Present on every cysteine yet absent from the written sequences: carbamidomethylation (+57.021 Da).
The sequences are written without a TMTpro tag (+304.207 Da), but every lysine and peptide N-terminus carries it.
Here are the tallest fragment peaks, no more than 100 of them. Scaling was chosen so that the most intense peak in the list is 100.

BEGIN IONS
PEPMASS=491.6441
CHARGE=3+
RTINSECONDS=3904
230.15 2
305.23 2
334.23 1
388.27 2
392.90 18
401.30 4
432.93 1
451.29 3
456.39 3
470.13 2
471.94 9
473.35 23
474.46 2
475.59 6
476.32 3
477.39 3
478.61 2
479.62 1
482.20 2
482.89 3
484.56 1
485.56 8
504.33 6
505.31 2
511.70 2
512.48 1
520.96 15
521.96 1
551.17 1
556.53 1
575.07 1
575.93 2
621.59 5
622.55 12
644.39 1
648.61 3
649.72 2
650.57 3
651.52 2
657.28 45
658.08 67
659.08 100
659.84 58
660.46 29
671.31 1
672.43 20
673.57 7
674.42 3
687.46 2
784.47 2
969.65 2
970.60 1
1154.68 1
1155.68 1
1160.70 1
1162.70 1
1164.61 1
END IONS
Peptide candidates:
1) GAAPAPPRK, good, 90%
Elemental formula: C54[13C]14H115N15[15N]4O16 | Precursor error: -1.1 ppm | Bond coverage: 4 of 8 | Protein: Treacle protein (TCOF1, Q13428) | Location: 450-458 | Species: Homo sapiens | Measured neutral mass: 1471.910 Da | Order taken from the database: G1-A2, P4-A5, P6-R8
Ions assigned: 451.29 y1 +K, 401.30 y4++ +PPR, 485.56 y6++ +PA, 520.96 y7++ +A, 504.33 b3 +GAA, 672.43 b5 +PA, 392.90 y4-NH3++, 505.31 b3 13C, 673.57 b5 13C

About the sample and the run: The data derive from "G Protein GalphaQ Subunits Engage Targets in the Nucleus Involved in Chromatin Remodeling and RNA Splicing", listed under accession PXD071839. Sampled organism(s): Homo sapiens. Conditions of this sample: strain: HEK293A; material: cells; extract: streptavidin pulldown of biotinylated proteins; multiplexed conditions: Galphaq(Q209L)-TurboID, Galphaq(wild type)-TurboID, TurboID-CaaX control. Digestion was done with trypsin. Recorded with CID fragmentation (instrument: Orbitrap Fusion). The fragment scans are low resolution (about ±0.5 m/z).